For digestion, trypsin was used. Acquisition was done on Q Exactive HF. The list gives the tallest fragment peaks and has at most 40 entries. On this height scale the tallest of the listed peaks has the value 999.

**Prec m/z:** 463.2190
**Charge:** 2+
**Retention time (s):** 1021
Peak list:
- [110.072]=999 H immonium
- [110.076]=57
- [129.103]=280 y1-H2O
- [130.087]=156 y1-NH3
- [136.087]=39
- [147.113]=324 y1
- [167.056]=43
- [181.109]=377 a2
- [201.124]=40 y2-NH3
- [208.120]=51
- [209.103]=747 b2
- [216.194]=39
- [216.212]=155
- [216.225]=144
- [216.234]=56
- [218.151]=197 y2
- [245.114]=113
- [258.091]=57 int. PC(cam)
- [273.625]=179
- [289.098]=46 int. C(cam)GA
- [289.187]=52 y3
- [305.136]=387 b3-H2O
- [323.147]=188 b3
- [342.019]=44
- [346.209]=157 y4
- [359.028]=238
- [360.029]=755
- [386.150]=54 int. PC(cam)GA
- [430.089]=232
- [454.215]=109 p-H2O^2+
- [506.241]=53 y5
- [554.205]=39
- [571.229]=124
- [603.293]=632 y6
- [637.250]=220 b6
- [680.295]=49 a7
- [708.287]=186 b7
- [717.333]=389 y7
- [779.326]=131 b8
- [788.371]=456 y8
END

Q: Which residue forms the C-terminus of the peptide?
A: It is lysine (K).

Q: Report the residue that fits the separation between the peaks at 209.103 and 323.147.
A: Observed 114.044, residue mass 114.043, matched to asparagine (N).

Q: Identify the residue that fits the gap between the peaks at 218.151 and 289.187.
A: They sit 71.036 apart, and that matches alanine (A) (residue mass 71.037).

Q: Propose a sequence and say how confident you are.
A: HANPC(cam)GAAK
Assignment confidence: 0.99

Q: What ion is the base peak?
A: The annotation at m/z 110.072 is H immonium, which stands for the immonium ion of histidine.